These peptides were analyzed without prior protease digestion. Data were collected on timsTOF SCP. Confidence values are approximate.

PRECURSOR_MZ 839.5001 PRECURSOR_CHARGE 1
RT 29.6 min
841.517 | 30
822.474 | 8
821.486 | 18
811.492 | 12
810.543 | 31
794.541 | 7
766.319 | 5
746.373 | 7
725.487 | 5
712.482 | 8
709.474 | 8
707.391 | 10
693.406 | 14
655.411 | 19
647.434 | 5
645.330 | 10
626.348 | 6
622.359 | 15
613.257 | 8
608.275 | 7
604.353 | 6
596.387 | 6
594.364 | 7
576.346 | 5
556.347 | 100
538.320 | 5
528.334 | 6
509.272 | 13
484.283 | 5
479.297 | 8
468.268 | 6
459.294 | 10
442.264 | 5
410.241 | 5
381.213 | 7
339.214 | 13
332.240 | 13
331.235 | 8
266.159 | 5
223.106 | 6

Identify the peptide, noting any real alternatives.
1. PSVPQIAK - high
2. PSPVQLKA - very low
More than one sequence is compatible with the scan.

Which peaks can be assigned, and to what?
y3 at 331.235, b4 at 381.213, internal-PQIA at 410.241, y4-NH3 at 442.264, y4 at 459.294, b5 at 509.272, y5 at 556.347, a6 at 594.364, b6-H2O at 604.353, b6 at 622.359, y6 at 655.411, b7 at 693.406, prec-H2O at 821.486, prec-NH3 at 822.474

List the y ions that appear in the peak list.
y3, y4, y5 and y6.

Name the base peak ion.
m/z 556.347 represents y5, namely the last 5 residues (PQIAK), charge 1+.

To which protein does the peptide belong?
Rap1 GTPase-activating protein 2 (RAP1GAP2, Q684P5), residues 218 to 225.

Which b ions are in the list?
b4, b5, b6 and b7.